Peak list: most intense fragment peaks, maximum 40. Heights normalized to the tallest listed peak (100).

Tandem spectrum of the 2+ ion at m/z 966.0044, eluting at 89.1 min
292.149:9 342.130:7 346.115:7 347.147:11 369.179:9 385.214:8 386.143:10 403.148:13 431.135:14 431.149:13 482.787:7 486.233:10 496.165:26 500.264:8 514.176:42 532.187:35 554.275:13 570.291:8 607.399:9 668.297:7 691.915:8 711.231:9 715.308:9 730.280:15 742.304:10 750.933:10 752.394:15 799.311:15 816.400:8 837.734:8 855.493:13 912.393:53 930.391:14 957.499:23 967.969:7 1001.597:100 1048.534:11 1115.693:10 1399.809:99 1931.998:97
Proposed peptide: EGDETPTSIPADIVFVIK
Match confidence: toss-up, 60%
Alternatives: -
Precursor neutral mass: 1929.994 Da
Matched peaks:
1001.597	y9
1399.809	y13
750.933	y14²⁺
431.135	b4
532.187	b5
730.280	b7
930.391	b9
514.176	b5-H2O
799.311	b8-H2O
912.393	b9-H2O
957.499	p-NH3²⁺

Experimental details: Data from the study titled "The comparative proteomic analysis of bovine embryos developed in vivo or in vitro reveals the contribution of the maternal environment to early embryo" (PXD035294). Origin (species): Bos taurus. Conditions of this sample: material: pool of 4 embryos; time: 8-12 cell stage. Digestion protease: trypsin. Data were collected on timsTOF.